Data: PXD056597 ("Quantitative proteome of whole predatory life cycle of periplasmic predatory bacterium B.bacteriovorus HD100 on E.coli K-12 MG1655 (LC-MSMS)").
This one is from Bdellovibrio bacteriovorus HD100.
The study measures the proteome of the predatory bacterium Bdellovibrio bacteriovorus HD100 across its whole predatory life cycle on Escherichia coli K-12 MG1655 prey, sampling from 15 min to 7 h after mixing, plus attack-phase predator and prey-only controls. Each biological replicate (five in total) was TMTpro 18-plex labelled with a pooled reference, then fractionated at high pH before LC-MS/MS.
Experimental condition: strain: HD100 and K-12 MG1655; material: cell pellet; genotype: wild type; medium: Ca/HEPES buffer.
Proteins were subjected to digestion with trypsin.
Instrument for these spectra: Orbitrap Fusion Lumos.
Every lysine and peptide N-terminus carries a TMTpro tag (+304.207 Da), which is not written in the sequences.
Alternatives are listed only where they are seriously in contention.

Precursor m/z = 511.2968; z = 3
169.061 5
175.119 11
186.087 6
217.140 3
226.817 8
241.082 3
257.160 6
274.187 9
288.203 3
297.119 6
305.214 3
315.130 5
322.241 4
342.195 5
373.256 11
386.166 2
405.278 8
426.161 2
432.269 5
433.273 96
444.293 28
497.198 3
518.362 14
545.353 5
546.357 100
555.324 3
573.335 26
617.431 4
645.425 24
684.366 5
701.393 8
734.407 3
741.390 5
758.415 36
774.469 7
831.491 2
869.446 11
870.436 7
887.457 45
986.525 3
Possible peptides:
- QLVEGQEAVVR (0.99)
Formula: C60[13C]7H115N17[15N]2O21 | Share of listed intensity explained: 92% | Bonds covered: 10 of 10 | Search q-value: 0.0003 | Organism: Bdellovibrio bacteriovorus
Fragment matches: 175.119 is y1, 274.187 is y2, 373.256 is y3, 444.293 is y4, 573.335 is y5, 701.393 is y6, 758.415 is y7, 887.457 is y8, 986.525 is y9, 433.273 is b1, 546.357 is b2, 645.425 is b3, 774.469 is b4, 831.491 is b5, 257.160 is y2-NH3, 555.324 is y5-H2O, 684.366 is y6-NH3, 342.195 is y6-H2O++, 741.390 is y7-NH3, 869.446 is y8-H2O, 870.436 is y8-NH3, 405.278 is a1, 518.362 is a2, 617.431 is a3, 186.087 is internal-GQ, 297.119 is internal-EGQ-H2O, 315.130 is internal-EGQ, 386.166 is internal-GQEA, 305.214 is intact tag